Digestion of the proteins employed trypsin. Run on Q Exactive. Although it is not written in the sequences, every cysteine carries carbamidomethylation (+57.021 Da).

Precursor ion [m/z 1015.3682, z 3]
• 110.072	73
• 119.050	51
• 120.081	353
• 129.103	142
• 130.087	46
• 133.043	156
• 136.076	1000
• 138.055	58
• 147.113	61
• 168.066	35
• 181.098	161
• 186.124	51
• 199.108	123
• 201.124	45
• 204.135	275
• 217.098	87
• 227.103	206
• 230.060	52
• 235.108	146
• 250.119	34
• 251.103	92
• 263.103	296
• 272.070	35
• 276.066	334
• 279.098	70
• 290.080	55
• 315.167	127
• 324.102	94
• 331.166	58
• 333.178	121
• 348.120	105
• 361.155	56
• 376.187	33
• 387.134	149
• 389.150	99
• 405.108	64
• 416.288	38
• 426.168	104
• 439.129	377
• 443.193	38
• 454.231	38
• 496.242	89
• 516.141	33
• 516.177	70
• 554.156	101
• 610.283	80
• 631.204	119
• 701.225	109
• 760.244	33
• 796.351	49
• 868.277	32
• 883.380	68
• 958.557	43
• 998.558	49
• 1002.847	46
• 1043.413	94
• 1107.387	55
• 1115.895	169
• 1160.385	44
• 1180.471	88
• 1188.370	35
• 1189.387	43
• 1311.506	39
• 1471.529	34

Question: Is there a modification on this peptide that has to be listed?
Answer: The answer is no.

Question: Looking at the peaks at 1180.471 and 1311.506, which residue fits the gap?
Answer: Measured gap 131.035 versus residue mass 131.040: a match to methionine (M).

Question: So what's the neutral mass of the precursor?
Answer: The expression (m/z − 1.00728) × 3 evaluates to 3043.083 Da.

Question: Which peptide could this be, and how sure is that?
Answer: FDYCDIPECEDECMHCSGENYEGK, 99%

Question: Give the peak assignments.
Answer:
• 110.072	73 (H immonium)
• 119.050	51 (?)
• 120.081	353 (F immonium)
• 129.103	142 (y(1)-H2O)
• 130.087	46 (y(1)-NH3)
• 133.043	156 (C(cam) immonium)
• 136.076	1000 (Y immonium)
• 138.055	58 (?)
• 147.113	61 (y(1))
• 168.066	35 (?)
• 181.098	161 (?)
• 186.124	51 (y(2)-H2O)
• 199.108	123 (int PE-CO)
• 201.124	45 (?)
• 204.135	275 (y(2))
• 217.098	87 (?)
• 227.103	206 (int PE)
• 230.060	52 (?)
• 235.108	146 (a(2))
• 250.119	34 (?)
• 251.103	92 (int DY-CO)
• 263.103	296 (b(2))
• 272.070	35 (int EC-H2O)
• 276.066	334 (int CD)
• 279.098	70 (int DY)
• 290.080	55 (int EC)
• 315.167	127 (y(3)-H2O)
• 324.102	94 (int YC)
• 331.166	58 (?)
• 333.178	121 (y(3))
• 348.120	105 (?)
• 361.155	56 (?)
• 376.187	33 (?)
• 387.134	149 (int PEC)
• 389.150	99 (int CDI)
• 405.108	64 (int CED)
• 416.288	38 (?)
• 426.168	104 (b(3))
• 439.129	377 (int DYC)
• 443.193	38 (?)
• 454.231	38 (?)
• 496.242	89 (y(4))
• 516.141	33 (?)
• 516.177	70 (int PECE)
• 554.156	101 (int DYCD)
• 610.283	80 (y(5))
• 631.204	119 (int PECED)
• 701.225	109 (b(5))
• 760.244	33 (int PECEDE)
• 796.351	49 (y(7))
• 868.277	32 (?)
• 883.380	68 (y(8))
• 958.557	43 (?)
• 998.558	49 (?)
• 1002.847	46 (y(16)++)
• 1043.413	94 (y(9))
• 1107.387	55 (y(18)-NH3++)
• 1115.895	169 (y(18)++)
• 1160.385	44 (?)
• 1180.471	88 (y(10))
• 1188.370	35 (?)
• 1189.387	43 (?)
• 1311.506	39 (y(11))
• 1471.529	34 (?)

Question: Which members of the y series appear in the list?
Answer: y1, y2, y3, y4, y5, y7, y8, y9, y10, y11, y16 and y18.

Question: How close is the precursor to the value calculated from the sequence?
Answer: Theoretical m/z 1015.3643; mass error +3.8 ppm.

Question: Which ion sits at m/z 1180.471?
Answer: Ion y(10) is the peak at m/z 1180.471: the last 10 residues (HCSGENYEGK), charge 1+.

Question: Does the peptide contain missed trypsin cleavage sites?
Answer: No site was missed.